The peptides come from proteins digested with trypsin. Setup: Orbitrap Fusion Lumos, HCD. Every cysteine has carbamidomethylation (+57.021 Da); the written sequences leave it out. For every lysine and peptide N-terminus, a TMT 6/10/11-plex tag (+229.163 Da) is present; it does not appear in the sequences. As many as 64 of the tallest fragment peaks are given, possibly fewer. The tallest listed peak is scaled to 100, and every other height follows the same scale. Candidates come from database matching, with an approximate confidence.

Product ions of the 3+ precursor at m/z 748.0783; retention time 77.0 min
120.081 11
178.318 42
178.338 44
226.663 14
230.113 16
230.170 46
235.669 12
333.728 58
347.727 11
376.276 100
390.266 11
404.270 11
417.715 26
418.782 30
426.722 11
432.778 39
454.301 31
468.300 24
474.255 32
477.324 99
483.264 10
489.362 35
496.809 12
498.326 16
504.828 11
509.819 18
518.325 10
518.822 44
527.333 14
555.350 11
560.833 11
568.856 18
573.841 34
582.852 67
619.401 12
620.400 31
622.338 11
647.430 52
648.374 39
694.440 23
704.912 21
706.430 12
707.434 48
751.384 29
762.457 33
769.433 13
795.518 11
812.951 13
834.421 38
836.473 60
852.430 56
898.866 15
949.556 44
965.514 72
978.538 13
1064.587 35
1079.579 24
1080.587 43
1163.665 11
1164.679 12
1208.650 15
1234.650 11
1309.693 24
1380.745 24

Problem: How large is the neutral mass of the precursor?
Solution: 2241.213 Da, the result of (m/z minus 1.00728) times 3.

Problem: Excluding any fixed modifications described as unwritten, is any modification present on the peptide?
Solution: Modifications to report: none.

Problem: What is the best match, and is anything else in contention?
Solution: STGFETLVVTSEDGITK
Certainty: near certain

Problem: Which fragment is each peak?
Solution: 120.081 Imm-F | 230.170 intact tag | 376.276 y1 | 477.324 y2 | 622.338 b4 | 647.430 y4 | 751.384 b5 | 762.457 y5 | 834.421 b6-H2O | 852.430 b6 | 965.514 b7 | 978.538 y7 | 1064.587 b8 | 1079.579 y8

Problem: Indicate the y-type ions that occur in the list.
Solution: y1, y2, y4, y5, y7 and y8.